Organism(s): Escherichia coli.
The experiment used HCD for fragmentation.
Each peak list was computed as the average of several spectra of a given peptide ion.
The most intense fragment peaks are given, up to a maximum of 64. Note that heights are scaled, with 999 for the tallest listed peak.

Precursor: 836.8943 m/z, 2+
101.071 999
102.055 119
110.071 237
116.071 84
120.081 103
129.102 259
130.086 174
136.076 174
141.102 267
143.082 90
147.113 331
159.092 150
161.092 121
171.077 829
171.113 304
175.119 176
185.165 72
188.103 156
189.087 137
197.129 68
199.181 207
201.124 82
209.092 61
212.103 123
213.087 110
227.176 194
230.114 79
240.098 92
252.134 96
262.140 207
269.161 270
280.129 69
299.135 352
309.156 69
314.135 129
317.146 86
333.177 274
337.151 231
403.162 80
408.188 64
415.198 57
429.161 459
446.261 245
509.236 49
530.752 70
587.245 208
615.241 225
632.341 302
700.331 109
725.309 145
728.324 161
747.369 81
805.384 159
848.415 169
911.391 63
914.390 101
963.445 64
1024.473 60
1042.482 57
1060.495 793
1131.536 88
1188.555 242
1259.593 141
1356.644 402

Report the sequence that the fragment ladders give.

Charge 2+ and m/z 836.8943 put the neutral mass of the precursor at 1671.774 Da.

Reading from the C-terminal end, the y series starts at water plus a proton (19.018):
y1 147.113: +128.095 = K
y2 262.140: +115.027 = D
y3 333.177: +71.037 = A
y4 446.261: +113.084 = L/I
y5 632.341: +186.080 = W
y6 747.369: +115.028 = D
y7 848.415: +101.046 = T
y8 963.445: +115.030 = D
y9 1060.495: +97.050 = P
y10 1131.536: +71.041 = A
y11 1188.555: +57.019 = G
y12 1259.593: +71.038 = A
y13 1356.644: +97.051 = P
Last y ion to whole peptide (MH+): 316.14 = a stretch that the mass alone does not identify

b ladder, starting at 1.007 for a proton, read from the N-terminus:
b2 189.087: +188.080 = possibly G + M, or S + T
b3 317.146: +128.059 = Q

That gives <188.080>QPAGAPDTDWLADK; these steps do not settle the rest. L = Leu or Ile.

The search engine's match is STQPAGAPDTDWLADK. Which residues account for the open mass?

188.080 = ST (calculated 188.080)
Total: 1671.774 Da calculated, 1671.774 Da from the precursor.

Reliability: 99%
Fragment annotation: 101.071 immonium Q; 129.102 y1-H2O; 130.086 y1-NH3; 147.113 y1; 159.092 immonium W; 161.092 a2; 171.077 b2-H2O; 189.087 b2; 212.103 internal-TQ-H2O; 213.087 internal-PD; 230.114 internal-TQ; 262.140 y2; 299.135 b3-H2O; 314.135 internal-PDT; 317.146 b3; 333.177 y3; 403.162 internal-TDW; 415.198 internal-DWL; 429.161 internal-PDTD; 446.261 y4; 509.236 internal-PAGAPD; 530.752 y9²⁺; 615.241 internal-PDTDW; 632.341 y5; 728.324 internal-PDTDWL; 747.369 y6; 848.415 y7; 963.445 y8; 1042.482 y9-H2O; 1060.495 y9; 1131.536 y10; 1188.555 y11; 1259.593 y12; 1356.644 y13